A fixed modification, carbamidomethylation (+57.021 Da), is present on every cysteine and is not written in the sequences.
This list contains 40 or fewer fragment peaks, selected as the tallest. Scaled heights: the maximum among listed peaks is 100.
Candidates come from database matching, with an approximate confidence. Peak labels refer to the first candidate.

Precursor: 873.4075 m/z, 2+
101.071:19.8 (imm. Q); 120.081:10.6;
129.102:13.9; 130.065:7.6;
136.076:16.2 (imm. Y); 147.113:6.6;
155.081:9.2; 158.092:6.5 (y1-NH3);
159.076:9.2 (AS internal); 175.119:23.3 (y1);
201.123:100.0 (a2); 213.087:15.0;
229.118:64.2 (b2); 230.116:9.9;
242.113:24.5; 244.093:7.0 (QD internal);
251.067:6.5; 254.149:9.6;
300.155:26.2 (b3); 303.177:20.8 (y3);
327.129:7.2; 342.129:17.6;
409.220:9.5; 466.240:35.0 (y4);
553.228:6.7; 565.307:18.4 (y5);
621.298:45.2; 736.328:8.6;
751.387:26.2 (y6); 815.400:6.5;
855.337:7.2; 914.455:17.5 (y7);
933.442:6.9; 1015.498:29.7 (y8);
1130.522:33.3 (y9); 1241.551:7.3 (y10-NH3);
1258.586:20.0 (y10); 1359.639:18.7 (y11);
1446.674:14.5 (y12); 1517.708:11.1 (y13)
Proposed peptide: DIASTQDTYWVYGAR
Reliability: near certain, 99%
Also possible: none in contention
Modifications: none
Theoretical neutral mass: 1744.8057 Da
Precursor error: -3.0 ppm
Matched intensity: 70%
Bond coverage: 12 of 14
Protein's organism: Chlorella vulgaris
Neutral mass: 1744.800 Da

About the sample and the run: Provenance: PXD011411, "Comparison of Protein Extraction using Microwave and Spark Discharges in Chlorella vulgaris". Origin (species): Chlorella vulgaris. The sample: material: whole cells; treatment: spark discharge; extract: pellet; time: directly processed. The protein sample was treated with trypsin for digestion. Tandem mass spectra were obtained on Q Exactive by means of HCD fragmentation.